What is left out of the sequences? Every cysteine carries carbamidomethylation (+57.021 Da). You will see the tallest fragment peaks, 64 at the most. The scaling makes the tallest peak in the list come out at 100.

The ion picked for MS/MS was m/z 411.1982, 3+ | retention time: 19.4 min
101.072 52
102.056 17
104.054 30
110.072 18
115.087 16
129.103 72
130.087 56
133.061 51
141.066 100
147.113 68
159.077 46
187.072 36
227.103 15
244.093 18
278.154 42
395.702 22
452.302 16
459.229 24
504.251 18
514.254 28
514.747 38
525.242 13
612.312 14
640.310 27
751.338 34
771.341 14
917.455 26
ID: ADQGAERPEMK
Chance of being right: 99%
Modified residues: none; Calculated monoisotopic mass: 1230.5663 Da; Bond coverage: 5 of 10; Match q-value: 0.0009; From protein: Complement factor I (CFI, A0A9L0RE17); Organism: Equus caballus; Precursor neutral mass: 1230.573 Da; Residues whose order the peaks leave open: A1-D2, G4-R7, P8-E9
Peak annotations: y1 (147.113) | y2 (278.154) | y4 (504.251) | y8 (917.455) | y8^2 (459.229) | b2 (187.072) | y1-H2O (129.103) | y1-NH3 (130.087) | y9-H2O^2 (514.254) | y9-NH3^2 (514.747) | a2 (159.077) | int. PE (227.103) | int. DQ (244.093) | imm Q (101.072) | imm E (102.056) | imm M (104.054)

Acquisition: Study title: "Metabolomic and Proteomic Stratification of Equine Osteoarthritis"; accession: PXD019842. organism=Equus caballus. Conditions of this sample: material: synovial fluid; extract: ProteoMiner depleted. Cleaved with trypsin. Tandem mass spectra were obtained on Q Exactive.